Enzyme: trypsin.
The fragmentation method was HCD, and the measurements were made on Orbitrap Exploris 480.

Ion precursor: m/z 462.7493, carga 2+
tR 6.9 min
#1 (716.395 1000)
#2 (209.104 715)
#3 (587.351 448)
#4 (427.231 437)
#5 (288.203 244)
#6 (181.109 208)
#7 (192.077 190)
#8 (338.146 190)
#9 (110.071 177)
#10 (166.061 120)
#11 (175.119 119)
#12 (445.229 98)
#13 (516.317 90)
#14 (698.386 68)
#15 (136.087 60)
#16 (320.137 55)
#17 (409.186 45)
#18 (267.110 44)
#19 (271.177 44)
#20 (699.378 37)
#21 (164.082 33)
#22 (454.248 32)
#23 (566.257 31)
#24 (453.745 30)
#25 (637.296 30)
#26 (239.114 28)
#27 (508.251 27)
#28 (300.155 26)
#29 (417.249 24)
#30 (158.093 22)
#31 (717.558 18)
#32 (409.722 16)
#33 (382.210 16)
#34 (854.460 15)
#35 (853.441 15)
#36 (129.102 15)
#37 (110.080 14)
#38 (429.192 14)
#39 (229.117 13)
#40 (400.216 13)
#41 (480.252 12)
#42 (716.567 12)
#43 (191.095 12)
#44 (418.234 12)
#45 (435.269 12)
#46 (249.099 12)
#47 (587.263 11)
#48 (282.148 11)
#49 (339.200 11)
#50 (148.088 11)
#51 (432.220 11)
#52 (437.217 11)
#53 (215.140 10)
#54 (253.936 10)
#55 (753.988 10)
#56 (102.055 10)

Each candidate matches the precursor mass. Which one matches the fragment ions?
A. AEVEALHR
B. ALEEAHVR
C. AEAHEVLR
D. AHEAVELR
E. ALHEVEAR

AHEAVELR, candidate D. Matched ions (b and y): 5 for A, 3 for B, 7 for C, 12 for D and 3 for E.

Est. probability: 99%
Annotated peaks: 175.12: y1, 288.20: y2, 417.25: y3, 516.32: y4, 587.35: y5, 716.40: y6, 427.23: y7^2+, 209.10: b2, 338.15: b3, 409.19: b4, 508.25: b5, 637.30: b6, 158.09: y1-17, 271.18: y2-17, 400.22: y3-17, 698.39: y6-18, 191.10: b2-18, 320.14: b3-18, 181.11: a2, 453.75: p-18^2+, 229.12: internal VE, 239.11: internal HE-28, 249.10: internal HE-18, 267.11: internal HE, 282.15: internal EAV-18, 300.16: internal EAV, 437.22: internal HEAV, 102.06: imm(E), 110.07: imm(H), 454.25: p-18^2+ 13C